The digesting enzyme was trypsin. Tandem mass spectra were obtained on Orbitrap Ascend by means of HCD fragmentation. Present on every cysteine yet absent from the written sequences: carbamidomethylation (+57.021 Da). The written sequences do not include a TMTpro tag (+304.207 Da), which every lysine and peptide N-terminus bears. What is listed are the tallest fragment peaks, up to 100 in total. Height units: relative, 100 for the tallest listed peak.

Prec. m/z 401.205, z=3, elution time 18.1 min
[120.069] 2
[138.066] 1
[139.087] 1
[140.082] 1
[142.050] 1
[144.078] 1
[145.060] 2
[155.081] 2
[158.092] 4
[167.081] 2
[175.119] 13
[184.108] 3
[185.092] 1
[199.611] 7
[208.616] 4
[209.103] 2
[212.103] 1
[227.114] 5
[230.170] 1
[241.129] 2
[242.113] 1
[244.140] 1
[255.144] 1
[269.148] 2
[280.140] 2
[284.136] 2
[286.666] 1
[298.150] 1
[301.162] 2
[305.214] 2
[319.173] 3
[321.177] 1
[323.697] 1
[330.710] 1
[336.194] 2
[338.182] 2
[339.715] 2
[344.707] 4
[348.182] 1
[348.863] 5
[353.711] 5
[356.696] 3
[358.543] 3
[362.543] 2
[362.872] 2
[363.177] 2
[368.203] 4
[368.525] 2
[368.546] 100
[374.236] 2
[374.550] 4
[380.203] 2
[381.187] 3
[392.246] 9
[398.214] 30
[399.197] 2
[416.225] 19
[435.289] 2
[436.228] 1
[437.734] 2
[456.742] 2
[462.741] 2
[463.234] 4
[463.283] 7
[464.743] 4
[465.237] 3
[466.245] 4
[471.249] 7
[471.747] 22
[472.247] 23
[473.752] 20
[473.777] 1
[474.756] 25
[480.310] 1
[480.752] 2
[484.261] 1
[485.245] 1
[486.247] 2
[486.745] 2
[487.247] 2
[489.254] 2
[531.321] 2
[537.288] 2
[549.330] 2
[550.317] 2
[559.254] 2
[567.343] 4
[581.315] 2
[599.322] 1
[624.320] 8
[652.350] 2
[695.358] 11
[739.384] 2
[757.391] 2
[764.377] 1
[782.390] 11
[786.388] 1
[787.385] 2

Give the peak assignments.
y1 = 175.12, y3 = 319.17, y4 = 416.23, y4++ = 208.62, y5++ = 286.67, b1 = 392.25, b2 = 463.28, b4 = 786.39, y1-NH3 = 158.09, y2-H2O = 244.14, y3-H2O = 301.16, y4-H2O = 398.21, y4-NH3 = 399.20, y4-H2O++ = 199.61, y6-H3PO4++ = 321.18, y7-H3PO4++ = 356.70, b4-H3PO4++ = 344.71, a2 = 435.29, prec-H3PO4+++ = 368.55, internal GS = 145.06, internal PG = 155.08, internal PGS = 242.11, cleaved tag = 305.21

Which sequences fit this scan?
SAS(ph)RPGSR, probability 0.95

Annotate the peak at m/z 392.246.
The ion b1 accounts for m/z 392.246: the first residue (S), charge 1+.

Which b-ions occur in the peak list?
b1, b2 and b4.

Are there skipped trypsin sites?
There are none.

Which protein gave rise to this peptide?
Microtubule-actin cross-linking factor 1, isoforms 6/7 (MACF1, O94854), residues 3435 to 3442.